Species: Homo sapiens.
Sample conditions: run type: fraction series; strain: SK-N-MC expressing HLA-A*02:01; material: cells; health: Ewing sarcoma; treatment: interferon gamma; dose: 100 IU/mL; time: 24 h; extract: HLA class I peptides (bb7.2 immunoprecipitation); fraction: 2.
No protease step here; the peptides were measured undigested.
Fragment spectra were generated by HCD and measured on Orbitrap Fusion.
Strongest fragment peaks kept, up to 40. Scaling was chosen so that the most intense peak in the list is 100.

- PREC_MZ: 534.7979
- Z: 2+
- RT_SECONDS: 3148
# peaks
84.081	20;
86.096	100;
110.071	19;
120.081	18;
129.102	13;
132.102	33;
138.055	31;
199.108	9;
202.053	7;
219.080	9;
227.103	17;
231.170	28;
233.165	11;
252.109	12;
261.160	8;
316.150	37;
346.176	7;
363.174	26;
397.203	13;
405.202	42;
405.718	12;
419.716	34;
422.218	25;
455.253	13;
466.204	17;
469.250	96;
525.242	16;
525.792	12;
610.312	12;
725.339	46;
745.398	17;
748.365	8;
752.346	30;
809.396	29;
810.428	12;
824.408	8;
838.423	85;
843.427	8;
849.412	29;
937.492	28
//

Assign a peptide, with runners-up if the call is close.
KMHNVDIVL, almost certain

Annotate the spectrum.
* 132.102 = y1 +L
* 231.170 = y2 +V
* 397.203 = b3 +KMH
* 610.312 = b5 +NV
* 725.339 = b6 +D
* 363.174 = b6^2+
* 838.423 = b7 +I
* 419.716 = b7^2+
* 937.492 = b8 +V
* 469.250 = b8^2+
* 810.428 = a7
* 525.792 = p-H2O^2+
* 252.109 = int HN
* 466.204 = int HNVD
* 84.081 = imm. K-NH3
* 86.096 = imm. L/I
* 110.071 = imm. H

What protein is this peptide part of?
Abnormal spindle-like microcephaly-associated protein (ASPM, Q8IZT6), residues 1005 to 1013.

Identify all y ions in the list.
y1 and y2.

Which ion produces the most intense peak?
That's imm. L/I at m/z 86.096, in other words the immonium ion of leucine or isoleucine.

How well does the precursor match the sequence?
The calculated m/z comes out at 534.7972, for an error of +1.4 ppm.